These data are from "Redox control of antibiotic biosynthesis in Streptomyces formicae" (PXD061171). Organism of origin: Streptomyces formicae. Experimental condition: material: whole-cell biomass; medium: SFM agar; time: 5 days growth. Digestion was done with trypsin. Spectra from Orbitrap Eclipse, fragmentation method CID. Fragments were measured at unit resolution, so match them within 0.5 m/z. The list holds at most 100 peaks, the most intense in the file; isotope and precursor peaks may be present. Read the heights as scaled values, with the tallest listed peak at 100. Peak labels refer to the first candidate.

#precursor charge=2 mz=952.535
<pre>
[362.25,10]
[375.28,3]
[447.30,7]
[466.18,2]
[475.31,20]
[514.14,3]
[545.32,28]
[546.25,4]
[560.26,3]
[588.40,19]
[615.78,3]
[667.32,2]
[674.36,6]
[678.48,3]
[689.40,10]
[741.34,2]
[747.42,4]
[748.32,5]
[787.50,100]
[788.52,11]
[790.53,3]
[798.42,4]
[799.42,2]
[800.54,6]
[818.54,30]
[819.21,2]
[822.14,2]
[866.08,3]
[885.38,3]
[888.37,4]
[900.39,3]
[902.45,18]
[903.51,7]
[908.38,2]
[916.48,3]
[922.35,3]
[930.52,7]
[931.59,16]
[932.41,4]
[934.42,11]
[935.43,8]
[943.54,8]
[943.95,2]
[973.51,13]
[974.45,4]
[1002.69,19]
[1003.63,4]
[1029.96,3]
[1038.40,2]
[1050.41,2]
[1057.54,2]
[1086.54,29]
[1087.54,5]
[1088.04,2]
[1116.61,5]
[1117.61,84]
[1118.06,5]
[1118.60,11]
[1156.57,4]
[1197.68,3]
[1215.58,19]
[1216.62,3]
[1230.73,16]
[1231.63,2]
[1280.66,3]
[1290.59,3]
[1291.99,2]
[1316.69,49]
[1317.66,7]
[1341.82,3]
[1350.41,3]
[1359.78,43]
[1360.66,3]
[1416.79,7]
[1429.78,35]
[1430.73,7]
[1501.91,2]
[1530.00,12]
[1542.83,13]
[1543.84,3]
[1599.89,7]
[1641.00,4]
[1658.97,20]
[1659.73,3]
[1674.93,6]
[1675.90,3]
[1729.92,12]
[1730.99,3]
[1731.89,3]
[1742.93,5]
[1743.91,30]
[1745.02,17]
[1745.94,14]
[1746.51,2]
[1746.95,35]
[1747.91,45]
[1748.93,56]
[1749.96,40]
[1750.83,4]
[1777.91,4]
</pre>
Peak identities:
787.50 y7
1117.61 b8
1316.69 y12
1359.78 b10
1429.78 y13
818.54 b5
1086.54 y10
545.32 y5
475.31 b2
1658.97 b13
588.40 b3
1215.58 y11
1002.69 b7
902.45 y8
1230.73 b9
931.59 b6
1542.83 y14
973.51 y9
1530.00 b12
1729.92 b14
788.52 y7 isotope
689.40 b4
362.25 b1
943.54 prec-H2O 2+
1416.79 b11
447.30 a2
1430.73 y13 isotope
1317.66 y12 isotope
800.54 b5-H2O
674.36 y6
1087.54 y10 isotope
1003.63 b7 isotope
546.25 y5 isotope
974.45 y9 isotope
932.41 b6 isotope
1641.00 b13-H2O
1341.82 b10-H2O
1543.84 y14 isotope
1216.62 y11 isotope
1730.99 b14 isotope
885.38 y8-NH3
1360.66 b10 isotope
790.53 a5
1197.68 y11-H2O
375.28 y3
1231.63 b9 isotope
1501.91 a12
Peptide call: [TMTpro]-GLLTELADLEGIEAR
Probability correct: 0.99
Molecular formula: C77[13C]7H143N19[15N]2O28
Bond coverage: 14 of 14
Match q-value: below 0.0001
Protein match: Acyl-CoA dehydrogenase (KY5_6350c, A0A291QII2)
Residues whose order the peaks leave open: none